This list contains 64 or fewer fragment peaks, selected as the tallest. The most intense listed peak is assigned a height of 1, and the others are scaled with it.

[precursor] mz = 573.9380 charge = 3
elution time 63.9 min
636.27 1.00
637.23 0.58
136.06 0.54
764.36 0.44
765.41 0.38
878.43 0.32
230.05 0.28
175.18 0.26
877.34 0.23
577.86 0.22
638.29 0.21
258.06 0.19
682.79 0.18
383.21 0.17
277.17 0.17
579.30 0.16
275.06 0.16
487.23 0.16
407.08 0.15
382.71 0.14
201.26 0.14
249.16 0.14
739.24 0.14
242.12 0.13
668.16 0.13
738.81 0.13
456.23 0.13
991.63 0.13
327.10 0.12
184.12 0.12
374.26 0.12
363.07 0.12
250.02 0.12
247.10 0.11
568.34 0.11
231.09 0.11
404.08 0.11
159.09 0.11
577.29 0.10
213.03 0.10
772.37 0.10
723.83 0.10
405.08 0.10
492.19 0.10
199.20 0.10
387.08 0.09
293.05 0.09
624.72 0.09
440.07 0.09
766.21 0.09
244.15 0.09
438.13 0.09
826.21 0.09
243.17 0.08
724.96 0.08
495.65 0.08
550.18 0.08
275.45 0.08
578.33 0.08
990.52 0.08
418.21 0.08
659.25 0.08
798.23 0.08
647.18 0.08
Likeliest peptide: C[+57.0215]NEYYLLKGSETSR [0.99]
Modifications: carbamidomethylation on C1; Calculated mass: 1718.7934 Da; Intensity explained: 38%; Cleavages seen: 10 of 13; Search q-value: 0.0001; Protein: Coagulation factor XIII B chain (F13b, Q07968); Species: Mus musculus; Precursor neutral mass: 1718.792 Da; Residues whose order the peaks leave open: C1-N2, T12-S13
Interpreted peaks:
y1 +R: 175.18
y3 +TS: 363.07
y4 +E: 492.19
y5 +S: 579.30
y6 +G: 636.27
y7 +K: 764.36
y7^2+: 382.71
y9 +LL: 990.52
y10^2+ +Y: 577.29
y11^2+ +Y: 659.25
y12^2+ +E: 723.83
b2 +C[+57.0215]N: 275.06
b3 +E: 404.08
y2-H2O: 244.15
b2-NH3: 258.06
b3-NH3: 387.08
b4-NH3: 550.18
a2: 247.10
Imm-Y: 136.06

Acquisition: Organism(s): Mus musculus. Digestion protease: trypsin. The fragment scans are low resolution (about ±0.5 m/z).